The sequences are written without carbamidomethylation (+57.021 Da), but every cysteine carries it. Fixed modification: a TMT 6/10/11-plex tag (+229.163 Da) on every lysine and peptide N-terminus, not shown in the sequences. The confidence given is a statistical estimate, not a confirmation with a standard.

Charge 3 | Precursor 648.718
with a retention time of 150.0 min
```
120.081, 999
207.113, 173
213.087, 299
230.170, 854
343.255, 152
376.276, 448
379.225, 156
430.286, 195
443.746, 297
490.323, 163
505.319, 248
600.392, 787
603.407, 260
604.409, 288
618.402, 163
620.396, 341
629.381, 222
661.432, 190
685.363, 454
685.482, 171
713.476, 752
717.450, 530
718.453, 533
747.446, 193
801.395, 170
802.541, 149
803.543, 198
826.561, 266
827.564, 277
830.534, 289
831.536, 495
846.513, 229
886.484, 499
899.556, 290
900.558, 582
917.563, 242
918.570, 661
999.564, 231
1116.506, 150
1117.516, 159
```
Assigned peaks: 376.276 = y1 | 505.319 = y2 | 618.402 = y3 | 747.446 = y4 | 846.513 = y5 | 629.381 = b4 | 886.484 = b6 | 999.564 = b7 | 600.392 = y3-H2O | 230.170 = cleaved tag
Top candidate: SQALQELVVELEK, 99%
Modifications: only the fixed ones
Elemental formula: C81[13C]8H152N18[15N]2O27
Calculated monoisotopic mass: 1943.1345 Da
Explained intensity: 28%
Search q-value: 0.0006
Observed mass: 1943.132 Da

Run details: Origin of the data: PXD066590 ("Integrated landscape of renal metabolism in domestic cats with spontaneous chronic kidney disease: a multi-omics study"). The analysed material came from Felis catus. Sample conditions: material: kidney medulla. Protease: trypsin. The instrument used was Orbitrap Fusion Lumos.